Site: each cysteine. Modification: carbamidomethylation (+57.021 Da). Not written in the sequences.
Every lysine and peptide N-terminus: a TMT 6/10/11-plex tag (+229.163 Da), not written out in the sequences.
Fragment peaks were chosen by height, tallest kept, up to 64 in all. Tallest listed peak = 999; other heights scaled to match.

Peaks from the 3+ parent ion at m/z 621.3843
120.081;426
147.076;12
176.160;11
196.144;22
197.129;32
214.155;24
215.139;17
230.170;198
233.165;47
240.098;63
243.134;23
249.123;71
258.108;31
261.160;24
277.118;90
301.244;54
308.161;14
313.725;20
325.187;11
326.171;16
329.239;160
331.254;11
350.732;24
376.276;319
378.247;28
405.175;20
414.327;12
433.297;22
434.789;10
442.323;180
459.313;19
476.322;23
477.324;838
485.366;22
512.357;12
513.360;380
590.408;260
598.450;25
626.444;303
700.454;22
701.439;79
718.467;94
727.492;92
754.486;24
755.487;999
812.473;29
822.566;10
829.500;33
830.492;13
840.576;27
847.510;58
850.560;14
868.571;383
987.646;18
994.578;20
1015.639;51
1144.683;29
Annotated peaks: 376.276 -> y1 +K, 477.324 -> y2 +T, 590.408 -> y3 +I, 718.467 -> y4 +Q, 847.510 -> y5 +E, 994.578 -> y6 +F, 329.239 -> b1 +V, 442.323 -> b2 +L, 513.360 -> b3 +A, 626.444 -> b4 +L, 755.487 -> b5 +E, 868.571 -> b6 +L, 1015.639 -> b7 +F, 1144.683 -> b8 +E, 459.313 -> y2-H2O, 700.454 -> y4-H2O, 701.439 -> y4-NH3, 350.732 -> y4-H2O^2, 829.500 -> y5-H2O, 850.560 -> b6-H2O, 301.244 -> a1, 414.327 -> a2, 485.366 -> a3, 598.450 -> a4, 727.492 -> a5, 840.576 -> a6, 987.646 -> a7, 197.129 -> internal IT-H2O, 215.139 -> internal IT, 233.165 -> internal LF-CO, 240.098 -> internal EQ-H2O, 243.134 -> internal LE, 249.123 -> internal FE-CO, 258.108 -> internal EQ, 261.160 -> internal LF, 277.118 -> internal FE, 405.175 -> internal FEQ, 120.081 -> immonium F, 230.170 -> tag ion
Rank 1: VLALELFEQITK (99%)
Modifications: only the fixed ones; Calculated mass: 1861.1330 Da; Error: -1.1 ppm; Bonds covered: 11 of 11; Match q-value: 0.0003; Protein: Interferon-induced, double-stranded RNA-activated protein kinase (EIF2AK2, P19525); Residues: 389-400; Order taken from the database: none

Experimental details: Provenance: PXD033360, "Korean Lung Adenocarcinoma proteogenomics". In terms of species, the sample is from Homo sapiens. The sample: material: lung tissue; clinical group: never-smoker lung adenocarcinoma without EGFR or ALK alteration; extract: tryptic peptides, high-pH reversed-phase fraction, global proteome; fraction: 23. The protein sample was treated with trypsin for digestion. Data were collected with HCD fragmentation on Q Exactive.